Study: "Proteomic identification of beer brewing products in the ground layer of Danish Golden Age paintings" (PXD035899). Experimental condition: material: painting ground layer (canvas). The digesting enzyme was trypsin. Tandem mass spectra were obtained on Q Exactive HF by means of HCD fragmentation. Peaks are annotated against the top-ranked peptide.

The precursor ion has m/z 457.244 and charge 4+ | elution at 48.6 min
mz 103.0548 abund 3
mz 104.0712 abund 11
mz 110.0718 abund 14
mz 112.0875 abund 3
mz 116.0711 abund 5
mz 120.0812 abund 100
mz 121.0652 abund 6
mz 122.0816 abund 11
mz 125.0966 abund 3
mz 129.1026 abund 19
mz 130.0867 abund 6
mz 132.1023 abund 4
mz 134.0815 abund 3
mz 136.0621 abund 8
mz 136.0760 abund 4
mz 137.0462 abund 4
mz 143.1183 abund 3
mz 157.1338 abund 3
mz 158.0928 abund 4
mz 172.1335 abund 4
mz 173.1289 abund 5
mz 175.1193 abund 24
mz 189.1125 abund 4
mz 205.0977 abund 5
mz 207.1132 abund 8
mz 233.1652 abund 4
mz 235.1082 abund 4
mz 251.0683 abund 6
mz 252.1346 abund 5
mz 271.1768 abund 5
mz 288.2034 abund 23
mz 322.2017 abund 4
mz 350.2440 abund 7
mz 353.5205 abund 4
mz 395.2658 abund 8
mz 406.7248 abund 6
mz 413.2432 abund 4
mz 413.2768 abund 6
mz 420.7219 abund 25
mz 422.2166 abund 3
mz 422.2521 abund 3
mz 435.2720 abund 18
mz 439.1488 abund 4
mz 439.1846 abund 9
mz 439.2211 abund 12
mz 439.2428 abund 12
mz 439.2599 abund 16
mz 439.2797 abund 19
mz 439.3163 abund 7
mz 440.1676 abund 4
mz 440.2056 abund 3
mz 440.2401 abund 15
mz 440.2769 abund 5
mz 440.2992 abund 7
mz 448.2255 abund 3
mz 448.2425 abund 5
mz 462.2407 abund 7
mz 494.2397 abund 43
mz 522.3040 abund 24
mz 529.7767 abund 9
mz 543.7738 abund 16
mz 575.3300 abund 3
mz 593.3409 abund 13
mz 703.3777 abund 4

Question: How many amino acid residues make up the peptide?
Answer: Peptide length = 16 residues.

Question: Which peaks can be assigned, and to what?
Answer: 110.07: imm(H), 112.09: imm(R-17), 120.08: imm(F), 158.09: y1-17, 175.12: y1, 205.10: b2, 207.11: int SF-28, 235.11: int SF, 271.18: y2-17, 288.20: y2, 420.72: b8^2, 435.27: y3, 494.24: b9^2, 522.30: y4, 543.77: b10^2, 575.33: y5-18, 593.34: y5, 703.38: b7

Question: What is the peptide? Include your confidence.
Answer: FGVKN[Deamidated]GVHM[Oxidation]VFASFIR, very likely, 95%

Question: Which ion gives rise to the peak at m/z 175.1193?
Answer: m/z 175.1193 is identified as y1, representing the last residue (R), charge 1+.

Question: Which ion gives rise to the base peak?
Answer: m/z 120.0812 is assigned as imm(F), that is, the immonium ion of phenylalanine.